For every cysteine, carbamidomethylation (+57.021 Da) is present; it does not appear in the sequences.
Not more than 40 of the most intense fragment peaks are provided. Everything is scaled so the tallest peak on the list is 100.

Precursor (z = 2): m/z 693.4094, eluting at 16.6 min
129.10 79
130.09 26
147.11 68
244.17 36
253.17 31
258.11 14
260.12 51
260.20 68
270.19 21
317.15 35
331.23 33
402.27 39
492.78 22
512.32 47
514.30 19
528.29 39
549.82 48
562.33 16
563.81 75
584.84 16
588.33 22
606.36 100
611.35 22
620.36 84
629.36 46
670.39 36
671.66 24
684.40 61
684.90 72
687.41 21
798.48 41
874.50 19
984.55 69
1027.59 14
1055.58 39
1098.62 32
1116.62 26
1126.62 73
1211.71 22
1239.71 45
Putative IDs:
* IRIEGTKGEAALK (confidence 99%)
Modifications: none; Calculated monoisotopic mass: 1384.8038 Da; Precursor mass error: +0.3 ppm; Intensity explained: 78%; From protein: Titin (TTN, Q8WZ42); Protein positions: 1604-1616; Order not shown by the fragments: I1-R2, I3-E4, G5-T6, G8-E9
Ions assigned:
  147.11 y1
  260.20 y2
  331.23 y3
  402.27 y4
  588.33 y6
  874.50 y9
  1116.62 y11
  270.19 b2
  512.32 b4
  670.39 b6
  798.48 b7
  984.55 b9
  492.78 b9(2+)
  1055.58 b10
  528.29 b10(2+)
  1126.62 b11
  563.81 b11(2+)
  1239.71 b12
  620.36 b12(2+)
  129.10 y1-H2O
  130.09 y1-NH3
  1098.62 y11-H2O
  549.82 y11-H2O(2+)
  253.17 b2-NH3
  611.35 b12-H2O(2+)
  1027.59 a10
  1211.71 a12
  684.40 precursor-H2O(2+)
  684.90 precursor-NH3(2+)
  258.11 int. GEA

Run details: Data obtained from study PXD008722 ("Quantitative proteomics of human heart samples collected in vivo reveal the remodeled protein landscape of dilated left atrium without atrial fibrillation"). The sample was obtained from Homo sapiens. Experimental condition: material: right atrium biopsy; clinical group: mitral valve regurgitation; fraction: 8. Enzymatic digestion was performed using trypsin. Spectra were acquired by HCD fragmentation; the instrument was Q Exactive.